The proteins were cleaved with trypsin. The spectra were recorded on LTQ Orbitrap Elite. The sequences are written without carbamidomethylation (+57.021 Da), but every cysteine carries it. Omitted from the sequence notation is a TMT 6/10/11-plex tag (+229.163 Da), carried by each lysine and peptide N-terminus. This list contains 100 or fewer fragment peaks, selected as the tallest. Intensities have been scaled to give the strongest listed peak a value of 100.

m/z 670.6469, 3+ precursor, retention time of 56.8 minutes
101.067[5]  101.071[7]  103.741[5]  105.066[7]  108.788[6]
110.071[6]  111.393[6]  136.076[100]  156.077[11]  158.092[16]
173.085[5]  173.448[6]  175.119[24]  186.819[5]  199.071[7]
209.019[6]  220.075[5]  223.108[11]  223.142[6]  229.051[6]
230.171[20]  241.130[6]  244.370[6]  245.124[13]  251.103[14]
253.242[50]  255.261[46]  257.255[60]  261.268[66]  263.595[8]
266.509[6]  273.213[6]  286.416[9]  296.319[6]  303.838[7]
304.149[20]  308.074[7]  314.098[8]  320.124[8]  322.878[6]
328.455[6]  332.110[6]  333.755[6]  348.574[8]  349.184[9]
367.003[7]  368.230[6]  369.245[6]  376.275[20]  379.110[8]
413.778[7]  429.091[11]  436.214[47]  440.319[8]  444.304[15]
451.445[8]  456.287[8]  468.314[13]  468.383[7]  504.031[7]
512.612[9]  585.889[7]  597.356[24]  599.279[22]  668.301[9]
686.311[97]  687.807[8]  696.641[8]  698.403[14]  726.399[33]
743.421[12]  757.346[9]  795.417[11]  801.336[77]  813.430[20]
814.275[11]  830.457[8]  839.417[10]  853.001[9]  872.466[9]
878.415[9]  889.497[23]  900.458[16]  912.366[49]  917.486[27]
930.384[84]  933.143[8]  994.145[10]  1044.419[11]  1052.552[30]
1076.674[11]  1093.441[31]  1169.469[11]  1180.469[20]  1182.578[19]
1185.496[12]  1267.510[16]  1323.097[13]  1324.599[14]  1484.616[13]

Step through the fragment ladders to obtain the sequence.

The uncharged mass of the precursor at m/z 670.6469 (3+) is 2008.919 Da.

Starting from water plus a proton (19.018), the y series reads from the C-terminus:
y1 175.119: +156.101 = R
y3 349.184: +174.065 = a gap consistent with S + S
y4 436.214: +87.030 = S
y5 599.279: +163.065 = Y
y6 686.311: +87.032 = S
y7 801.336: +115.025 = D
y8 930.384: +129.048 = E
y9 1093.441: +163.057 = Y
y10 1180.469: +87.028 = S
y11 1267.510: +87.041 = S
From the last y ion up to MH+: 742.42 = an open gap

Beginning at a proton (1.007), read the b ions from the N-terminus:
b 743.421: +742.414 = an open gap
b 830.457: +87.036 = S
b 917.486: +87.029 = S

Sequence with mass gaps: {742.414}SSYEDSYS{174.065}R.

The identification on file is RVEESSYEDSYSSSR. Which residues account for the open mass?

The gap of 742.414 is [TMT6plex]-RVEE, calculated 742.418.
The gap of 174.065 is SS, calculated 174.064.
Its calculated mass is 2008.918 Da, and the precursor gives 2008.919.

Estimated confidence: 99%
Assignments:
Y immonium 136.08
y1-NH3 158.09
y1 175.12
internal-SY-CO 223.11
whole tag 230.17
y2-NH3 245.12
internal-SY 251.10
internal-EDS-H2O 314.10
internal-EDS 332.11
y3 349.18
y4 436.21
b2-NH3 468.31
b3-NH3 597.36
y5 599.28
y6-H2O 668.30
y6 686.31
b4-NH3 726.40
b4 743.42
y7 801.34
b5-NH3 813.43
b5 830.46
a6 889.50
b6-NH3 900.46
y8-H2O 912.37
b6 917.49
y8 930.38
y9 1093.44
y10 1180.47
y11 1267.51